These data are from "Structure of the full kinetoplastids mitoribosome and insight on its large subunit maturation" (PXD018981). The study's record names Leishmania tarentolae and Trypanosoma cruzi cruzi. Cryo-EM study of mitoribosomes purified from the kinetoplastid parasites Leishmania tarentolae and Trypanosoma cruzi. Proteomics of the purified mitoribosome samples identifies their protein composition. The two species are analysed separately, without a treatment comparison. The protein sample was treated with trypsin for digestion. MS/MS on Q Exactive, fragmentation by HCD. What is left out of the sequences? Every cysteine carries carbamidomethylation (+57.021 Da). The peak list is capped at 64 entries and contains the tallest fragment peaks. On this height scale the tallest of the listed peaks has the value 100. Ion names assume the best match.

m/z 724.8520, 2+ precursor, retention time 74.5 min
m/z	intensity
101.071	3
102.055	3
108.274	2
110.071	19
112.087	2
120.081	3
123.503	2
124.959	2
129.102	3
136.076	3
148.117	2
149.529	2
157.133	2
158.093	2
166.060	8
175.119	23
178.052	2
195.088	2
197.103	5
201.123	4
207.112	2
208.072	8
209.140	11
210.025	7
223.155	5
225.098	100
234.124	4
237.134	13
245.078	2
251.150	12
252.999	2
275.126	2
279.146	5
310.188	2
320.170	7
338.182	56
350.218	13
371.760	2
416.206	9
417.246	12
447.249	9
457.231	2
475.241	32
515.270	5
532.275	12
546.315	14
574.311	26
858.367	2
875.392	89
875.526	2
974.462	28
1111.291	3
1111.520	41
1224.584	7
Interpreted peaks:
- immonium E, 102.055
- immonium H, 110.071
- immonium R-17, 112.087
- y1-17, 158.093
- y1, 175.119
- a2, 197.103
- HV-28 internal, 209.140
- HI-28 internal, 223.155
- b2, 225.098
- HV internal, 237.134
- HI internal, 251.150
- a3, 310.188
- b3-18, 320.170
- b3, 338.182
- IHV internal, 350.218
- y3, 417.246
- a4, 447.249
- b4-18, 457.231
- b4, 475.241
- y4, 532.275
- a5, 546.315
- b5, 574.311
- y7-17, 858.367
- y7, 875.392
- y8, 974.462
- y9, 1111.520
First choice: SHIHVPMDDLER (confident)
Precursor error: +1.1 ppm
Matched intensity: 85%
Bonds covered: 7 of 11
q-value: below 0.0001
Measured neutral mass: 1447.689 Da
Residues whose order the peaks leave open: S1-H2, P6-D8, L10-E11